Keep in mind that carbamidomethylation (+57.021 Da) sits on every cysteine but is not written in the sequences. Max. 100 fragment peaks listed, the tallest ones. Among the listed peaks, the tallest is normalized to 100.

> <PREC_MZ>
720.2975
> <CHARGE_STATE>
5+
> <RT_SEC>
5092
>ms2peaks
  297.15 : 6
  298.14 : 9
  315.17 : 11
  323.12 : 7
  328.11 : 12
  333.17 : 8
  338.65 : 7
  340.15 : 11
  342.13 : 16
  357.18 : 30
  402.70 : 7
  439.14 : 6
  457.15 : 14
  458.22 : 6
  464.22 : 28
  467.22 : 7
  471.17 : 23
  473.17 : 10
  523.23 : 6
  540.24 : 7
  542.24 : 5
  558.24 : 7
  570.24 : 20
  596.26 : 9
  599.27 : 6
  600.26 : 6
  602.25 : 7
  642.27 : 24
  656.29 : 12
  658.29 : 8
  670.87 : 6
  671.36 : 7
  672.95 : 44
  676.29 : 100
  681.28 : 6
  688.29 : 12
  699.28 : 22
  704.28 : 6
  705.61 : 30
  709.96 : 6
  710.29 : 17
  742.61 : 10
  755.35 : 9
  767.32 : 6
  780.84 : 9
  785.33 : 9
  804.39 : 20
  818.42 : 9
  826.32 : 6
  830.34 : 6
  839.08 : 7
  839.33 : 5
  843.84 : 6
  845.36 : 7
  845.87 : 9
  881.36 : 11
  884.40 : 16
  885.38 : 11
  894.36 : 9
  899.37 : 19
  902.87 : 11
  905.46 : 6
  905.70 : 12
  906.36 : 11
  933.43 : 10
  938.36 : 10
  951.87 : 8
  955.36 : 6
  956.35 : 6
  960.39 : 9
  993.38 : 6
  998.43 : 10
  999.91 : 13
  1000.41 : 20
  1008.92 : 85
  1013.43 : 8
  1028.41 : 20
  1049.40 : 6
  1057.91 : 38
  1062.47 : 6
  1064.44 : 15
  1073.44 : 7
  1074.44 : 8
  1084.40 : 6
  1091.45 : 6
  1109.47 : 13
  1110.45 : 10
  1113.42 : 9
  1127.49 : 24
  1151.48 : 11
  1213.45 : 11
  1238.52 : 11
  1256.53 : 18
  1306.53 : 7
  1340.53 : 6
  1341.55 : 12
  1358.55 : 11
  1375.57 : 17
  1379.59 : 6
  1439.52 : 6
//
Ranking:
- NLENEGKPEDEVEPDDEGKS(ph)DEEEKPDMEGK - very high
Mods: phosphorylation on S20 | Molecular formula: C142H222N37O68PS | Theoretical neutral mass: 3596.4509 Da | Mass error: +0.1 ppm | Share of listed intensity explained: 57% | Cleavages seen: 14 of 30 | Neutral mass: 3596.451 Da | Residues whose order the peaks leave open: N1-E3, N4-E5, G6-K7, P8-E13, P14-D15, E17-S20, P26-D27, E29-K31
Peak annotations: 333.17 [y3+]; 464.22 [y4+]; 676.29 [y6+]; 338.65 [y6++]; 804.39 [y7+]; 402.70 [y7++]; 933.43 [y8+]; 467.22 [y8++]; 1062.47 [y9+]; 596.26 [y10++]; 1306.53 [y11+]; 894.36 [y15++]; 951.87 [y16++]; 1057.91 [y18++]; 705.61 [y18+++]; 938.36 [y24+++]; 357.18 [b3+]; 600.26 [b5+]; 315.17 [y3-H2O+]; 658.29 [y6-H2O+]; 458.22 [y8-H2O++]; 523.23 [y9-NH3++]; 1375.57 [y12-H3PO4+]; 688.29 [y12-H3PO4++]; 780.84 [y14-H3PO4++]; 845.36 [y15-H3PO4++]; 902.87 [y16-H3PO4++]; 960.39 [y17-H3PO4++]; 1008.92 [y18-H3PO4++]; 1049.40 [y18-NH3++]; 1073.44 [y19-H3PO4++]; 1113.42 [y19-H2O++]; 340.15 [b3-NH3+]; 1109.47 [b10-NH3+]; 1238.52 [b11-NH3+]; 328.11 [internal-PDD]; 342.13 [internal-PED]; 457.15 [internal-EPDD]; 471.17 [internal-PEDE]; 473.17 [internal-PDME]; 570.24 [internal-PEDEV]; 642.27 [internal-PDDEGK]; 699.28 [internal-PEDEVE]; 845.87 [y15-H3PO4++ isotope]

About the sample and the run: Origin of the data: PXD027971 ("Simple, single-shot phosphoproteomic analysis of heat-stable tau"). Species listed for the study: Macaca mulatta and Rattus norvegicus. The sample: material: dorsolateral prefrontal cortex; time: 15.5 years of age; age group: young; extract: heat-stable fraction, TiO2 phosphopeptide enrichment. Enzymatic digestion was performed using trypsin. Spectra were acquired on Q Exactive.